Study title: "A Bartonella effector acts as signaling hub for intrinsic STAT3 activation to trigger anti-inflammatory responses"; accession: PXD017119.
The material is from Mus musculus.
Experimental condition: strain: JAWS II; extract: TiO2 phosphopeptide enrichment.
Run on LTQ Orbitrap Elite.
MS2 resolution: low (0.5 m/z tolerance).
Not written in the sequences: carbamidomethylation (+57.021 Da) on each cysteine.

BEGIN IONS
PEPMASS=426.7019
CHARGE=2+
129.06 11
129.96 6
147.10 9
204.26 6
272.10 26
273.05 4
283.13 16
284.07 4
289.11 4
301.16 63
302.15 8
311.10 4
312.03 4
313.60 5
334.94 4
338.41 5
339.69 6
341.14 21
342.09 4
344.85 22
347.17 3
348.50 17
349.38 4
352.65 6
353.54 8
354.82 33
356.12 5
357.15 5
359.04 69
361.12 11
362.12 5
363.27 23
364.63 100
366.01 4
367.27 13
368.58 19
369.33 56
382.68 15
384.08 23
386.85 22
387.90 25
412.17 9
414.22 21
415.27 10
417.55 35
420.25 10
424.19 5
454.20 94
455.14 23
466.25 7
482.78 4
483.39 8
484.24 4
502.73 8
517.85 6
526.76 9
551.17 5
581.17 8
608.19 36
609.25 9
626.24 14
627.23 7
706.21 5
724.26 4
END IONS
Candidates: {"RDS[Phospho]LPGK": 0.99}
Elemental formula: C32H58N11O14P
Calculated mass: 851.3902 Da
Precursor error: -1.2 ppm
Taxon: Mus musculus
Neutral mass: 851.389 Da
Matched peaks:
129.06 → a1 or y1-H2O
147.10 → y1
204.26 → y2
272.10 → b2
283.13 → y3-H2O
301.16 → y3
341.14 → b3-H3PO4
414.22 → y4
417.55 → parent-H2O++
454.20 → b4-H3PO4
455.14 → b4-H3PO4 M+1
483.39 → y5-H3PO4
484.24 → y5-H3PO4 M+1
551.17 → b5-H3PO4
581.17 → y5
608.19 → b6-H3PO4
609.25 → b6-H3PO4 M+1
706.21 → b6